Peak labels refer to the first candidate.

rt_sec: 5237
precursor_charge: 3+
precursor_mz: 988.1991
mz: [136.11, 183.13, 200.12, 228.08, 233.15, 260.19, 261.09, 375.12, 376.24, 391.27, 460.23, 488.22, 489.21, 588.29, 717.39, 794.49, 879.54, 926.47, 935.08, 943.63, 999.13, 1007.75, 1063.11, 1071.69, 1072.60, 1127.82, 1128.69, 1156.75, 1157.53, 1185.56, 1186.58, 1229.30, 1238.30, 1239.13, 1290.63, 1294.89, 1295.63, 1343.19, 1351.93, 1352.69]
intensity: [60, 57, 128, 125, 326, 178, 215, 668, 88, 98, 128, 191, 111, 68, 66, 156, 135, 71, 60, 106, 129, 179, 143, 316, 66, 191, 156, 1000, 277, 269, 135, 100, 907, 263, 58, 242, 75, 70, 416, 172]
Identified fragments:
260.19 y2
489.21 y4
588.29 y5
717.39 y6
1185.56 y11
794.49 y14^2
879.54 y16^2
943.63 y17^2
1007.75 y18^2
1071.69 y19^2
1127.82 y20^2
1156.75 y21^2
1238.30 y22^2
1351.93 y24^2
261.09 b2
488.22 b4
926.47 y8-18
233.15 a2
460.23 a4
375.12 y3 or b3
1229.30 y22-18^2 or b22-17^2
1294.89 y23^2 or b23^2
136.11 imm(Y)
1186.58 y11 13C
Match: FINLYGLQQQGIFRVPGSQVEVNDIK
Certainty: confident, 99%
Mods: none | Molecular formula: C135H212N36O39 | Theoretical neutral mass: 2961.5712 Da | Intensity explained: 76% | Bonds covered: 14 of 25 | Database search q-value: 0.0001 | From protein: SLIT-ROBO Rho GTPase-activating protein 3 (Srgap3, Q812A2) | Protein positions: 529-554 | Taxon: Mus musculus | Neutral mass: 2961.575 Da

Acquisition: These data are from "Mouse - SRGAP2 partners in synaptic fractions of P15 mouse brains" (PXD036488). The biological material was derived from Mus musculus. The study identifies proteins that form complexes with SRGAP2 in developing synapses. Sample conditions: strain: Swiss; material: brain synaptic membrane fraction; time: postnatal day 15; extract: co-immunoprecipitation, on-bead tryptic digest. Digestion of the proteins employed trypsin. Fragmentation: HCD; instrument: Orbitrap Fusion. Low-resolution MS/MS; allow 0.5 m/z on fragment masses.